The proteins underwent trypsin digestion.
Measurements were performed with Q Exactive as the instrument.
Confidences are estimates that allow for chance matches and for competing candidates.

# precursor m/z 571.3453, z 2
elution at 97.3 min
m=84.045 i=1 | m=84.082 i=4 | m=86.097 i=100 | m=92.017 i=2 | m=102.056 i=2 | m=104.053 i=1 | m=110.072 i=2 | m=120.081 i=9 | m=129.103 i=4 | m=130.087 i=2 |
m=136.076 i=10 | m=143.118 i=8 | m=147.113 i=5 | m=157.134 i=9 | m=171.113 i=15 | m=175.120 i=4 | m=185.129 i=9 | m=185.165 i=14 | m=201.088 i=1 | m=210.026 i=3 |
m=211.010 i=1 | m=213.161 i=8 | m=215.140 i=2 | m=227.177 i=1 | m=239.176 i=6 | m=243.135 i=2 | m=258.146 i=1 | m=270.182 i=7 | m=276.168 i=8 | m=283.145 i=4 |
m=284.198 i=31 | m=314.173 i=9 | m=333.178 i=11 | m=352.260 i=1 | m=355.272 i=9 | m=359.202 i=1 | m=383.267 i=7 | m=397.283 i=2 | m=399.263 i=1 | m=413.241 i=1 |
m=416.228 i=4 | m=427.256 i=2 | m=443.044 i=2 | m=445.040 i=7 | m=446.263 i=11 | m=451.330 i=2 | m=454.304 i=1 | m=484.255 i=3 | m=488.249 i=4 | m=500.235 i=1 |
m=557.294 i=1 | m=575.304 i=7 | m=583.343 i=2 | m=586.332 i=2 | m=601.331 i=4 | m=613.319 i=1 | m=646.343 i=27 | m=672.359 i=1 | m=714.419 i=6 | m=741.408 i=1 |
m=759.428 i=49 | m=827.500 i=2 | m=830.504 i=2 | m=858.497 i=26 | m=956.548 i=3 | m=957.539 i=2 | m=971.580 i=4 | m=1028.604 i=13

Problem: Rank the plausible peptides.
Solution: LGLVLAEIGEK (secure, 99%)

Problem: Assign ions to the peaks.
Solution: 84.045 (Imm-E-H2O), 84.082 (Imm-K-NH3), 86.097 (Imm-L/I), 102.056 (Imm-E), 129.103 (y1-H2O), 130.087 (y1-NH3), 143.118 (a2), 147.113 (y1), 157.134 (LA-CO internal), 171.113 (b2), 185.129 (LA internal), 185.165 (LV-CO internal), 201.088 (AE internal), 213.161 (LV internal), 215.140 (EI-CO internal), 243.135 (EI internal), 258.146 (y2-H2O), 270.182 (GLV internal), 284.198 (b3), 314.173 (LAE internal), 333.178 (y3), 355.272 (a4), 383.267 (b4), 397.283 (LVLA internal), 413.241 (VLAE internal), 427.256 (LAEI internal), 446.263 (y4), 557.294 (y5-H2O), 575.304 (y5), 646.343 (y6), 759.428 (y7), 858.497 (y8), 971.580 (y9), 1028.604 (y10)

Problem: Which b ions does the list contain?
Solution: b2, b3 and b4.

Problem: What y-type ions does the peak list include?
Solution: y1, y3, y4, y5, y6, y7, y8, y9 and y10.

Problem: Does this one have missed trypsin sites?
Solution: It has none.

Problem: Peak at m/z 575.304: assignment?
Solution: The m/z 575.304 peak is y5, meaning the last 5 residues (EIGEK), charge 1+.